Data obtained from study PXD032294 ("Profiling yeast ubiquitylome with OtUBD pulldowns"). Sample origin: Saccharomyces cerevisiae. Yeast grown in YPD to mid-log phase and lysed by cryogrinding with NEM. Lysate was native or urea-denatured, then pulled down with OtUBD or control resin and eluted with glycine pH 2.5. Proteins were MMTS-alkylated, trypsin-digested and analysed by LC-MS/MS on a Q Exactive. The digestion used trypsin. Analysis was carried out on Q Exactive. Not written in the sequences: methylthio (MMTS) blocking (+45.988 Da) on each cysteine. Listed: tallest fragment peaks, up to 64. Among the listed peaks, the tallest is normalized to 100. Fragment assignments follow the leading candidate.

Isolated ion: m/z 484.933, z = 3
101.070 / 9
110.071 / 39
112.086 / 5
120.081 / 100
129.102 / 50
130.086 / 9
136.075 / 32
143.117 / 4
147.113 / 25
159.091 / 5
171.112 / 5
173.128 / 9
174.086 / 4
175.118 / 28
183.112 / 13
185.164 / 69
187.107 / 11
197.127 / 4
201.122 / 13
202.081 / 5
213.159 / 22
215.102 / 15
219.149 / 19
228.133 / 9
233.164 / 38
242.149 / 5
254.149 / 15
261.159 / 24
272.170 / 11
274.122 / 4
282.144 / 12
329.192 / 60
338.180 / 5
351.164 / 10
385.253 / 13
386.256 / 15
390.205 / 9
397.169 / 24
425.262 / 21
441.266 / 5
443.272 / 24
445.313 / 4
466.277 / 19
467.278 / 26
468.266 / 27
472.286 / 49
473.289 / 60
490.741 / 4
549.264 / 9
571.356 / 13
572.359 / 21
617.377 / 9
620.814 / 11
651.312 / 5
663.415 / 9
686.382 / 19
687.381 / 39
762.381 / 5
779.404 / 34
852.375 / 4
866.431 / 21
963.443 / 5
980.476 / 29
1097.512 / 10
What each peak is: y_1 (147.113) | y_3 (466.277) | y_6 (779.404) | y_6²⁺ (390.205) | y_7 (866.431) | y_8 (980.476) | y_8²⁺ (490.741) | y_10²⁺ (620.814) | b_2 (213.159) | y_1-H2O (129.102) | y_1-NH3 (130.086) | y_6-NH3 (762.381) | y_8-NH3 (963.443) | a_2 (185.164) | immonium R-NH3 (112.086) | immonium F (120.081) | immonium Y (136.075)
Candidates, best first:
  VIFLNSPTDYRK (very strong)
PTMs: none; Elemental formula: C67H105N17O19; Theoretical neutral mass: 1451.7773 Da; Matched intensity: 36%; Backbone bonds with an ion: 6 of 11; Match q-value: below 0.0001; Protein match: Protein AFG1 (AFG1, P32317); Residues: 268-279; Species: Saccharomyces cerevisiae; Neutral mass: 1451.777 Da; Residues the ladder does not order: V1-I2, F3-L4, P7-D9, Y10-R11